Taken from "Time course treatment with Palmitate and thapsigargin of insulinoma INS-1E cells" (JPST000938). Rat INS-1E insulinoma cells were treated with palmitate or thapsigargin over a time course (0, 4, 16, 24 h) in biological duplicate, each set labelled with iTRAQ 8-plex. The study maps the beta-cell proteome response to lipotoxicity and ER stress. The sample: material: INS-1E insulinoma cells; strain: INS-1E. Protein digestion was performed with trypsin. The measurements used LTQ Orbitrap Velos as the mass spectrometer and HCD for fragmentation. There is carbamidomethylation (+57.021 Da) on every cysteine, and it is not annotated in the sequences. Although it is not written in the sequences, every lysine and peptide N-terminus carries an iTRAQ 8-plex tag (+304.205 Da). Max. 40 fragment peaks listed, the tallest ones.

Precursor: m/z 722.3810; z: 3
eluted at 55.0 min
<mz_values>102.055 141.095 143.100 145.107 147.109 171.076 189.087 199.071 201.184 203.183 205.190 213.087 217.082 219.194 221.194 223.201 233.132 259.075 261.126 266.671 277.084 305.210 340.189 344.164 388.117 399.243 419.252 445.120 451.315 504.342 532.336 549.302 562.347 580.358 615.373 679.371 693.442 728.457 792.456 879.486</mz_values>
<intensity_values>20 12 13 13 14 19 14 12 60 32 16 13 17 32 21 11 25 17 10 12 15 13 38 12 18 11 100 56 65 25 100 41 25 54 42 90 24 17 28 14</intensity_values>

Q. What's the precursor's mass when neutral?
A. Multiplying (m/z − 1.00728) by 3 gives a neutral mass of 2164.121 Da.

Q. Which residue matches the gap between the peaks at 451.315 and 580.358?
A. Subtraction gives 129.043, which matches the residue mass of glutamate (E) (129.043).

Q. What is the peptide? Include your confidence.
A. NLM(ox)LSTSEEM(ox)IEK
Confidence in the match: high
Alternatives: nothing close

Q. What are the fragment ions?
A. 419.252 is b1 | 532.336 is b2 | 679.371 is b3 | 451.315 is y1 | 580.358 is y2 | 615.373 is b3-CH4SO | 792.456 is b4 | 562.347 is y2-H2O | 504.342 is a2 | 233.132 is int. LM(ox)-CO | 693.442 is y3 | 102.055 is imm E | 171.076 is int. ST-H2O | 217.082 is int. SE | 259.075 is int. EM(ox)-H2O | 728.457 is b4-CH4SO | 277.084 is int. EM(ox) | 189.087 is int. ST | 879.486 is b5 | 305.210 is cleaved tag | 199.071 is int. SE-H2O | 261.126 is int. LM(ox)

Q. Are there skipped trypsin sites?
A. No missed cleavages.

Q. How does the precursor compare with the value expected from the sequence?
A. Error in ppm: -0.2 (calculated m/z 722.3812).